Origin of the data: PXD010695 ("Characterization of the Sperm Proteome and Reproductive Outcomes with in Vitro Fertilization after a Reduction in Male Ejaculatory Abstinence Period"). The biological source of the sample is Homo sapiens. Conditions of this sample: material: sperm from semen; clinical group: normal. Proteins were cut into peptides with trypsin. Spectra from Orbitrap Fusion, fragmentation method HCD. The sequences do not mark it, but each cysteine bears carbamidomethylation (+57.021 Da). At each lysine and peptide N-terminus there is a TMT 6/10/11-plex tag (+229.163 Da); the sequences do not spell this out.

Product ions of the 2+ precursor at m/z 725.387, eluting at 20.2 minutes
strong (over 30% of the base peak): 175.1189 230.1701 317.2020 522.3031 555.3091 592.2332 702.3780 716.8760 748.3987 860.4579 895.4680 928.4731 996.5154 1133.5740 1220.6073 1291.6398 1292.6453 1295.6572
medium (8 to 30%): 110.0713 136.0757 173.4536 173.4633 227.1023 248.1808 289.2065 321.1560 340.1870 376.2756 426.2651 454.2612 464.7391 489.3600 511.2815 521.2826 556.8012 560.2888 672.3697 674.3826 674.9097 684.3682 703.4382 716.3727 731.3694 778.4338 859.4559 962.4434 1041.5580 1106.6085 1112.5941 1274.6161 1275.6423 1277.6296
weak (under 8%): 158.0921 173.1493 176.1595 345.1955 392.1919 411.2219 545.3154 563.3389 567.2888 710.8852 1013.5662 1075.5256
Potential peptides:
- SHTFPELAYR: confident, 99%
Modifications: only the fixed ones; Chemical formula: C64[13C]4H101N16[15N]O18; Theoretical neutral mass: 1448.7615 Da; Backbone bonds with an ion: 8 of 9; From protein: Phenylalanine--tRNA ligase beta subunit (FARSB, Q9NSD9); Protein positions: 296-305; Protein's organism: Homo sapiens; Order taken from the database: P5-E6
Identified fragments: 110.0713 -> imm(H) | 136.0757 -> imm(Y) | 158.0921 -> y1-NH3 | 175.1189 -> y1 | 227.1023 -> int(PE) | 230.1701 -> tag ion | 289.2065 -> a1 | 317.2020 -> b1 | 321.1560 -> y2-NH3 | 340.1870 -> int(PEL) | 392.1919 -> y3-NH3 | 411.2219 -> int(PELA) | 426.2651 -> a2 | 454.2612 -> b2 | 464.7391 -> b6 2+ | 521.2826 -> b7 2+ | 522.3031 -> y4 | 555.3091 -> b3 | 556.8012 -> b8 2+ | 567.2888 -> y9 2+ | 674.3826 -> a4 | 684.3682 -> b4-H2O | 702.3780 -> b4 | 716.8760 -> parent-NH3 2+ | 731.3694 -> y6-NH3 | 748.3987 -> y6 | 895.4680 -> y7 | 928.4731 -> b6 | 996.5154 -> y8 | 1013.5662 -> a7 | 1041.5580 -> b7 | 1112.5941 -> b8 | 1133.5740 -> y9
Looks chimeric with: DSQICELK/2 at m/z 725.90, with 376.2756 -> y1 | 489.3600 -> y2 | 560.2888 -> b3 | 778.4338 -> y4 | 962.4434 -> b6 | 1075.5256 -> b7 | 1106.6085 -> y7